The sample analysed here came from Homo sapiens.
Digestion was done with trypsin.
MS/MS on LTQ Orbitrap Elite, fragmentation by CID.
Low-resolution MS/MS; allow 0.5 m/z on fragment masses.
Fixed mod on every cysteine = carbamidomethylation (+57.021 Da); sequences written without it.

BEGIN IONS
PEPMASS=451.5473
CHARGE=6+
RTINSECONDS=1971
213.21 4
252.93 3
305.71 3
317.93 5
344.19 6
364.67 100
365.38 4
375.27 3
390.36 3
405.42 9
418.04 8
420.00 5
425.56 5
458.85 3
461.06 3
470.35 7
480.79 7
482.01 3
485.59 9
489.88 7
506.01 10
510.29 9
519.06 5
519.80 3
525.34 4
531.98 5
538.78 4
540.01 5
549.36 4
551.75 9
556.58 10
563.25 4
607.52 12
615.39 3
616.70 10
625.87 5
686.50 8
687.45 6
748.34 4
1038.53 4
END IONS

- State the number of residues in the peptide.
  Residue count: 22.

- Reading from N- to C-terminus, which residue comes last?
  Residue: arginine (R).

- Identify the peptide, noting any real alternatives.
  CTLKPCDYPDIKHGGLYHENMR (0.99)

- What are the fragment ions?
  549.36: y4
686.50: y5
510.29: y8++
538.78: y9++
607.52: y10++
485.59: y12+++
556.58: y14+++
375.27: b3
1038.53: b8
519.80: b8++
625.87: b10++

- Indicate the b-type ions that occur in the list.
  b3, b8 and b10.

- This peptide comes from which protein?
  Complement factor H (CFH, P08603), residues 320 to 341.